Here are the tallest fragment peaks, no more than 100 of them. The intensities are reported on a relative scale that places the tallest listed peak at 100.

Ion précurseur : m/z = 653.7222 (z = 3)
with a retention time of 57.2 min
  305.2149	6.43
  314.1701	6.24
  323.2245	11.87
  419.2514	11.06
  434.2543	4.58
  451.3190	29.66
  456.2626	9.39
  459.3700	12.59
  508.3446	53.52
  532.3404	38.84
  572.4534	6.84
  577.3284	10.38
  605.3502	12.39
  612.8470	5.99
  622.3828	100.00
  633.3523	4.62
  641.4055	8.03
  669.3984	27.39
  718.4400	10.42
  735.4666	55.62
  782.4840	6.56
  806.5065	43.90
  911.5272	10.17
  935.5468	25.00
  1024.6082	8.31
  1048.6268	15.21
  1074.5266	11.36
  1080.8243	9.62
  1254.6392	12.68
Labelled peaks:
mz,ion
622.3828,y3
735.4666,y4
508.3446,y2
806.5065,y5
532.3404,b2
451.3190,y1
669.3984,b3
935.5468,y6
1048.6268,y7
605.3502,y3-NH3
718.4400,y4-NH3
577.3284,b7 2+
911.5272,b5
456.2626,b5 2+
1024.6082,b6
641.4055,a3
782.4840,b4
305.2149,intact tag
314.1701,internal LEA
612.8470,b8 2+
Top candidate: (+304.21)-NLHLELEALNGK(+304.21)
Certainty: 99%
Alternative assignments: n/a
Calculated monoisotopic mass: 1958.1446 Da
Share of listed intensity explained: 85%
Protein's organism: Homo sapiens
Measured neutral mass: 1958.145 Da
Order not fixed by the main ion series: N1-L2

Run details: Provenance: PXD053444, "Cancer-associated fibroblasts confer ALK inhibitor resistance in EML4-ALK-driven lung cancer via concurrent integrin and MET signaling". Derived from Homo sapiens. Sample details: run type: fraction series; extract: whole proteome (no phospho-enrichment); tmt channels: vehicle (DMSO) or ALK inhibitor (AL1), monoculture or coculture with fibroblasts, 4 replicates each; fraction: 17. The sample was digested using trypsin. The instrument in this experiment was Q Exactive.